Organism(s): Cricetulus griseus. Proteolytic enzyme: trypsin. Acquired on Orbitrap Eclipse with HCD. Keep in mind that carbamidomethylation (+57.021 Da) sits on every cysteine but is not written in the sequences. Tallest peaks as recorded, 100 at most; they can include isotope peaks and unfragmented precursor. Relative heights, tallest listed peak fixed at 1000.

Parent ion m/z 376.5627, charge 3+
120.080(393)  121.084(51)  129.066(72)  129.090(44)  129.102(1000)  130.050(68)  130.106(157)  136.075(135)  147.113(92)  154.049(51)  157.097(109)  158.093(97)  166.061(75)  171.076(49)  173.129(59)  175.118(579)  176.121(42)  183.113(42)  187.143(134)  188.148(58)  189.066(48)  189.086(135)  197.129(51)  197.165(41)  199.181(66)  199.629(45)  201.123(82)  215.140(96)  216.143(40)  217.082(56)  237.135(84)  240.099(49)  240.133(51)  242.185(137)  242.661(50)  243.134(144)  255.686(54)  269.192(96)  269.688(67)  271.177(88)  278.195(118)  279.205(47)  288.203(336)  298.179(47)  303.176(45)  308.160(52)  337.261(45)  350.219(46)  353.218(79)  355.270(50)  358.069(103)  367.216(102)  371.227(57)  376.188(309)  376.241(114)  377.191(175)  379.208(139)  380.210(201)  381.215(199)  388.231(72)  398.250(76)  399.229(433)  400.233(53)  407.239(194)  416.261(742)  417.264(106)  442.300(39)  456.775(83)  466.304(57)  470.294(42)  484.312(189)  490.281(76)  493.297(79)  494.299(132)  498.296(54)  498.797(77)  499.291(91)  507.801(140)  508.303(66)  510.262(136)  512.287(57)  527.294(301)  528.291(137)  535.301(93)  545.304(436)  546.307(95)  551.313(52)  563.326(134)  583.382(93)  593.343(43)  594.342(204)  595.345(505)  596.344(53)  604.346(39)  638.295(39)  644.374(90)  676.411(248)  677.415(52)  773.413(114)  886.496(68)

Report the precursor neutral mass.
Neutral mass: 1126.666 Da; formula: (m/z − 1.00728) × 3.

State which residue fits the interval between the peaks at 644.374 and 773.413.
The spacing comes out at 129.039. That corresponds to glutamate (E), residue mass 129.043.

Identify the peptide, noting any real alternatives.
LKLEVEQLR, very high, 99%

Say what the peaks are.
175.118 y1 | 288.203 y2 | 416.261 y3 | 545.304 y4 | 644.374 y5 | 773.413 y6 | 886.496 y7 | 507.801 y8 2+ | 242.185 b2 | 355.270 b3 | 484.312 b4 | 242.661 b4 2+ | 583.382 b5 | 158.093 y1-NH3 | 271.177 y2-NH3 | 398.250 y3-H2O | 399.229 y3-NH3 | 527.294 y4-H2O | 498.797 y8-H2O 2+ | 499.291 y8-NH3 2+ | 337.261 b3-H2O | 466.304 b4-H2O | 353.218 int(KLE-H2O) | 371.227 int(KLE) | 470.294 int(KLEV) | 176.121 y1 iso1 | 400.233 y3-NH3 iso1 | 417.264 y3 iso1 | 508.303 y8 2+ iso1 | 546.307 y4 iso1

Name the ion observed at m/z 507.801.
m/z 507.801 = y8 2+; the last 8 residues (KLEVEQLR), charge 2+.

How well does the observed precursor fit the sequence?
The expected m/z is 376.5643, making the error -4.2 ppm.